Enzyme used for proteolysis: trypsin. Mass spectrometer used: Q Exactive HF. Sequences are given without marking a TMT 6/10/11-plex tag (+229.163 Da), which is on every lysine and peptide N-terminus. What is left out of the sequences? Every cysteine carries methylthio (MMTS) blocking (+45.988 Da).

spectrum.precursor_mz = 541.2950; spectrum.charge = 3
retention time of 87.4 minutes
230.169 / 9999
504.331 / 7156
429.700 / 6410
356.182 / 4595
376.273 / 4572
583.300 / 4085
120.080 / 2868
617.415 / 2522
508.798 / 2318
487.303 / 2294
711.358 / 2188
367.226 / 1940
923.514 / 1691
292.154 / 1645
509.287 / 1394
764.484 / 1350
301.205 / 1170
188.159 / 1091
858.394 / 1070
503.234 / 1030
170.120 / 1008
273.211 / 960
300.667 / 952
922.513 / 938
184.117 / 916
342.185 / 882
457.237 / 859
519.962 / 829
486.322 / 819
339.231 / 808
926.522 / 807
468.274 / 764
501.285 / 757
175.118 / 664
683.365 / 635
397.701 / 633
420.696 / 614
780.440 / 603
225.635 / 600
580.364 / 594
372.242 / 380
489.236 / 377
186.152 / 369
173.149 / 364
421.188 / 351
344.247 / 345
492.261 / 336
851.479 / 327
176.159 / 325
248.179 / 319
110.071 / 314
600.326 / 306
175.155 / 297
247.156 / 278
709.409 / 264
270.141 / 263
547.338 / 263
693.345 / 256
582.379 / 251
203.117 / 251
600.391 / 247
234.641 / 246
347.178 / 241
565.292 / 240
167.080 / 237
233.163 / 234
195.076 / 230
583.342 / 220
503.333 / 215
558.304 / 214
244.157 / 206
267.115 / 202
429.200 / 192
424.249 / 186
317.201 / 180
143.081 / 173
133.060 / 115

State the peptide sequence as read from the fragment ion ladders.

The precursor ion (m/z 541.2950, charge 3+) has a neutral mass of 1620.863 Da.

The y ions, taken from the C-terminus, build up from water plus a proton (19.018):
y1 376.273: +357.255 = K(+229.16)
y2 504.331: +128.058 = Q
y3 617.415: +113.084 = L/I
y4 764.484: +147.069 = F
Taking the last y ion from MH+ leaves 857.39 = an unassigned stretch

b series, read from the N-terminus, beginning at a proton (1.007):
b1 367.226: +366.219 = H with the terminal +229.16
b2 468.274: +101.048 = T
b3 583.300: +115.026 = D
b4 711.358: +128.058 = Q
b5 858.394: +147.036 = M(+15.99)

So the match is HTDQM(ox)FLQK, and its mass works out to 1620.870 Da. Note that the steps do not separate L from I.

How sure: 0.99
Matched peaks: [(230.169, "intact tag"), (504.331, "y2"), (429.700, "b5 2+"), (356.182, "b4 2+"), (376.273, "y1"), (583.300, "b3"), (120.080, "Imm-F"), (617.415, "y3"), (487.303, "y2-NH3"), (711.358, "b4"), (367.226, "b1"), (292.154, "b3 2+"), (764.484, "y4"), (858.394, "b5"), (503.234, "b6 2+"), (184.117, "b1 2+"), (519.962, "prec-CH4SO 3+"), (486.322, "y2-H2O"), (339.231, "a1"), (468.274, "b2"), (683.365, "a4"), (420.696, "b5-H2O 2+"), (225.635, "b2-H2O 2+"), (421.188, "b5-NH3 2+"), (110.071, "Imm-H"), (693.345, "b4-H2O"), (600.391, "y3-NH3"), (234.641, "b2 2+"), (347.178, "b4-H2O 2+"), (565.292, "b3-H2O"), (244.157, "y2-NH3 2+")]